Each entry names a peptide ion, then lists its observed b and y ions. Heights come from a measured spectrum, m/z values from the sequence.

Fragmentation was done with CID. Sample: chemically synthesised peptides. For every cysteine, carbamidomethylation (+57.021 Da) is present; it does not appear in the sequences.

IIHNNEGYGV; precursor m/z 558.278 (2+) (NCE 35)
941.448 ... 999 (b8);
499.738 ... 393 (b9²⁺);
175.108 ... 242 (y2);
778.384 ... 228 (b7);
721.363 ... 216 (b6);
998.469 ... 196 (b9);
471.227 ... 165 (b8²⁺);
338.171 ... 106 (y3);
395.193 ... 75 (y4);
592.320 ... 65 (b5);
364.234 ... 59 (b3);
524.235 ... 48 (y5);
889.380 ... 46 (y8);
752.321 ... 44 (y7);
478.277 ... 28 (b4);
638.278 ... 20 (y6);
227.175 ... 11 (b2);
445.194 ... 9 (y8²⁺);
1002.464 ... 2 (y9);
361.185 ... 1 (b6²⁺)

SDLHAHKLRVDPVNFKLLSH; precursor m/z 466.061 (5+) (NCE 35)
528.286 ... 999 (b14³⁺);
527.806 ... 984 (y9²⁺);
457.249 ... 330 (b12³⁺);
791.926 ... 143 (b14²⁺);
156.077 ... 123 (y1);
513.300 ... 121 (y13³⁺);
479.279 ... 114 (y8²⁺);
453.209 ... 108 (b4);
243.109 ... 98 (y2);
601.684 ... 93 (y15³⁺);
203.066 ... 89 (b2);
356.193 ... 86 (y3);
429.745 ... 85 (y7²⁺);
423.571 ... 84 (y11³⁺);
625.363 ... 81 (y16³⁺);
597.372 ... 78 (y5);
858.483 ... 73 (y7);
577.309 ... 70 (b15³⁺);
734.905 ... 65 (b13²⁺);
331.156 ... 53 (b6²⁺);
524.246 ... 53 (b5);
395.204 ... 51 (b7²⁺);
685.370 ... 50 (b12²⁺);
490.272 ... 48 (b13³⁺);
469.277 ... 42 (y4);
661.305 ... 42 (b6);
865.460 ... 41 (b15²⁺);
386.556 ... 36 (b10³⁺);
585.319 ... 34 (y10²⁺);
352.206 ... 33 (y9³⁺);
235.142 ... 30 (y4²⁺);
636.844 ... 29 (b11²⁺);
372.724 ... 27 (y6²⁺);
634.854 ... 22 (y11²⁺);
695.397 ... 20 (b18³⁺);
299.190 ... 20 (y5²⁺);
744.440 ... 20 (y6);
227.108 ... 18 (b4²⁺);
316.150 ... 15 (b3);
353.533 ... 14 (b9³⁺);
390.549 ... 14 (y10³⁺);
319.855 ... 14 (y8³⁺);
475.605 ... 11 (y12³⁺);
769.446 ... 10 (y13²⁺);
724.408 ... 9 (b19³⁺);
957.552 ... 7 (y8);
833.494 ... 7 (y14²⁺);
301.500 ... 7 (b8³⁺);
1054.604 ... 6 (y9);
199.795 ... 5 (y5³⁺);
221.107 ... 4 (b6³⁺);
929.508 ... 4 (b16²⁺);
902.484 ... 3 (b8);
248.818 ... 3 (y6³⁺);
1058.585 ... 1 (b9);
1272.681 ... 1 (b11);
986.050 ... 1 (b17²⁺);
1042.592 ... 1 (b18²⁺);
937.542 ... 1 (y16²⁺);
1157.654 ... 1 (b10)

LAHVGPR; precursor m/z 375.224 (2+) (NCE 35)
283.164 ... 999 (y5²⁺);
329.193 ... 239 (y3);
428.262 ... 202 (y4);
318.682 ... 154 (y6²⁺);
322.187 ... 151 (b3);
421.256 ... 104 (b4);
565.320 ... 73 (y5);
239.642 ... 26 (b5²⁺);
272.172 ... 20 (y2);
185.128 ... 18 (b2);
175.119 ... 14 (y1);
636.358 ... 13 (y6);
478.277 ... 11 (b5);
288.169 ... 6 (b6²⁺);
575.330 ... 2 (b6);
211.132 ... 1 (b4²⁺)

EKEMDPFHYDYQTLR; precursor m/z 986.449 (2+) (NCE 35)
1339.643 ... 999 (y10);
680.373 ... 275 (y5);
958.463 ... 159 (y7);
633.255 ... 155 (b5);
1292.525 ... 133 (b10);
1095.522 ... 132 (y8);
795.400 ... 93 (y6);
857.880 ... 89 (y13²⁺);
921.928 ... 88 (y14²⁺);
670.325 ... 81 (y10²⁺);
1454.670 ... 69 (y11);
793.359 ... 62 (y12²⁺);
1014.435 ... 46 (b8);
1455.589 ... 43 (b11);
1177.498 ... 34 (b9);
1242.590 ... 31 (y9);
1585.710 ... 29 (y12);
877.376 ... 21 (b7);
548.265 ... 19 (y8²⁺);
1797.779 ... 17 (b14);
387.187 ... 16 (b3);
517.309 ... 16 (y4);
518.228 ... 13 (b4);
389.251 ... 13 (y3);
727.839 ... 11 (y11²⁺);
1583.647 ... 10 (b12);
1714.753 ... 9 (y13);
728.298 ... 6 (b11²⁺);
899.393 ... 5 (b14²⁺);
439.192 ... 3 (b7²⁺);
288.203 ... 2 (y2);
646.766 ... 2 (b10²⁺);
792.327 ... 2 (b12²⁺);
730.308 ... 2 (b6);
1684.695 ... 2 (b13);
507.721 ... 1 (b8²⁺);
479.735 ... 1 (y7²⁺)